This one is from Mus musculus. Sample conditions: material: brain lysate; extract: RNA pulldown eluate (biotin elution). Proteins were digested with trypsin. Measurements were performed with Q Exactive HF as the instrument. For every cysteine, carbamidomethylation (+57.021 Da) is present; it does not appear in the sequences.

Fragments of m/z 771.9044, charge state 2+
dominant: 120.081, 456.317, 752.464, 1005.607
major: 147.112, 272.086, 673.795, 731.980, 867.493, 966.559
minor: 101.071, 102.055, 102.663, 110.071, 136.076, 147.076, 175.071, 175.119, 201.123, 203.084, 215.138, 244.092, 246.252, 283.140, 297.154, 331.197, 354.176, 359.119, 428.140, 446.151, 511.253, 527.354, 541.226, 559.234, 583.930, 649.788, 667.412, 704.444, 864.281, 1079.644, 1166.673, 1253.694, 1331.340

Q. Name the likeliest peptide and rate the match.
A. DSSSSLVDPQAPVIK, probability 99%

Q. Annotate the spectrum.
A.
imm(Q)	101.071
y1	147.112
a2	175.071
SL internal	201.123
b3-H2O	272.086
PQA internal	297.154
b4-H2O	359.119
b5-H2O	446.151
y4	456.317
y5	527.354
b6-H2O	559.234
y7	752.464
y8	867.493
y9	966.559
y10	1079.644
y11	1166.673

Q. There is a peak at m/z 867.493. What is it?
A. m/z 867.493, ion y8, the last 8 residues (DPQAPVIK), charge 1+.

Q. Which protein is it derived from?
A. FERM, ARHGEF and pleckstrin domain-containing protein 2 (Farp2, Q91VS8), residues 425 to 439.

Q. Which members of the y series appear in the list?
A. y1, y4, y5, y7, y8, y9, y10 and y11.

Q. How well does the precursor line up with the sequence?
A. Theoretical m/z = 771.9041, thus error = +0.4 ppm.